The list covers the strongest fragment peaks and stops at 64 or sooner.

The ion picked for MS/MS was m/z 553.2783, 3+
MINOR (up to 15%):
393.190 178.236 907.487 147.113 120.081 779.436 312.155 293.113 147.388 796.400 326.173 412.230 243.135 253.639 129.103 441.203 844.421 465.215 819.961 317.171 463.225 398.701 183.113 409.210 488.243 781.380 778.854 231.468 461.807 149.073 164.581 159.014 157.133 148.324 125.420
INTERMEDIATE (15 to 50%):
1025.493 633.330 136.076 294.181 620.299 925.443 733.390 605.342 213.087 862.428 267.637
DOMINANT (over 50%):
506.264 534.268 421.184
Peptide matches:
- PDAHLVYELNPDFK (confident, 99%)
Mass error: -1.0 ppm | Intensity explained: 85% | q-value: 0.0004 | Protein: Asparagine--tRNA ligase, cytoplasmic (LOC113503013, A0A7E5WIQ6) | Location: 375-388 | Taxon: Trichoplusia ni | Observed mass: 1656.813 Da
What each peak is: 120.081 imm(F) | 129.103 y(1)-H2O | 136.076 imm(Y) | 147.113 y(1) | 213.087 b(2) | 243.135 EL internal | 253.639 y(4)^2+ | 267.637 b(5)^2+ | 293.113 YE internal | 294.181 y(2) | 317.171 b(6)^2+ | 393.190 a(4) | 398.701 b(7)^2+ | 409.210 y(3) | 421.184 b(4) | 463.225 b(8)^2+ | 506.264 y(4) | 534.268 b(5) | 605.342 a(6) | 620.299 y(5) | 633.330 b(6) | 733.390 y(6) | 796.400 b(7) | 844.421 y(7)-H2O | 862.428 y(7) | 925.443 b(8) | 1025.493 y(8)

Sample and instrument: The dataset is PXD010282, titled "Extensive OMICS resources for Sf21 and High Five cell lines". Organisms in this study: Spodoptera frugiperda and Trichoplusia ni. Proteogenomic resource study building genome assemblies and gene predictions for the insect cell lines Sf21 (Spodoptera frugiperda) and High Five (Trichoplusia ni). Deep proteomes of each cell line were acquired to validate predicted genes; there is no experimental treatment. The sample: strain: High Five; material: cells; extract: tryptic peptides, high pH reversed-phase prefractionated; method: MaxQuant Andromeda peak list, HCD FTMS. The protease used was trypsin. Fragments with a clear isotope pattern were recalculated as singly charged ions.